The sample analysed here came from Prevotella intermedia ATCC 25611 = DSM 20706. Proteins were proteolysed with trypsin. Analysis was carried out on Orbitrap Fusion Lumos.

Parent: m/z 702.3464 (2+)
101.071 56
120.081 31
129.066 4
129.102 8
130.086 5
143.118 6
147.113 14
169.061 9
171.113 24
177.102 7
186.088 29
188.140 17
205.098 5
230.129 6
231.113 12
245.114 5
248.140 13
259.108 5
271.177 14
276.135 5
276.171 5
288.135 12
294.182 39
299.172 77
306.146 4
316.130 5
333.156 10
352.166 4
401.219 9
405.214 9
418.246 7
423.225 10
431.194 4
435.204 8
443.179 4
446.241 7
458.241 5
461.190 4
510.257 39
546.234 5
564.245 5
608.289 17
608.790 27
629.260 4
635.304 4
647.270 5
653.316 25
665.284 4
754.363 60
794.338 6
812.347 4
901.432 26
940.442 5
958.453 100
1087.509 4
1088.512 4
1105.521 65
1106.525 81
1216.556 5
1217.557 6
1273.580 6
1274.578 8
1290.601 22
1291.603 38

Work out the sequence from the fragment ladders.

Precursor at m/z 702.3464 and 2+, hence neutral mass 1402.678 Da.

From the C-terminus, the y series, with water plus one proton (19.018) as its origin:
y1 147.113: +128.095 = K
y2 294.182: +147.069 = F
y3 423.225: +129.043 = E
y4 510.257: +87.032 = S
y5 653.316: +143.059 = E(+14.02)
y6 754.363: +101.047 = T
y7 901.432: +147.069 = F
y8 958.453: +57.021 = G
y9 1105.521: +147.068 = F
y11 1290.601: +185.080 = possibly A + N, or G + Q
Last y -> MH+ (whole peptide): 113.08 = L/I

b series, read from the N-terminus, beginning at a proton (1.007):
b2 171.113: +170.106 = possibly A + V, or G + L/I
b3 299.172: +128.059 = Q
b4 446.241: +147.069 = F

From b 171.113, y 1290.601 and the neutral mass: 57.02 = G

Peptide: IGQFGFTE(+14.02)SEFK | calculated mass: 1402.677 Da. These steps cannot tell L from I.

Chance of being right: 0.90
Peaks accounted for: 101.071 = imm Q, 120.081 = imm F, 129.102 = y1-H2O, 130.086 = y1-NH3, 143.118 = a2, 147.113 = y1, 171.113 = b2, 177.102 = internal FG-CO, 186.088 = internal GQ, 205.098 = internal FG, 245.114 = internal TE(+14.02), 248.140 = internal QF-CO, 271.177 = a3, 276.135 = internal QF, 276.171 = y2-H2O, 288.135 = internal GFT-H2O, 294.182 = y2, 299.172 = b3, 306.146 = internal GFT, 333.156 = internal GQF, 352.166 = internal FGF, 405.214 = y3-H2O, 418.246 = a4, 423.225 = y3, 446.241 = b4, 461.190 = internal TE(+14.02)SE, 510.257 = y4, 608.289 = y10-H2O^2+, 635.304 = y5-H2O, 653.316 = y5, 754.363 = y6, 901.432 = y7, 940.442 = y8-H2O, 958.453 = y8, 1087.509 = y9-H2O, 1088.512 = y9-H2O iso1, 1105.521 = y9, 1106.525 = y9 iso1, 1216.556 = y10-NH3, 1217.557 = y10-NH3 iso1, 1273.580 = y11-NH3, 1274.578 = y11-NH3 iso1, 1290.601 = y11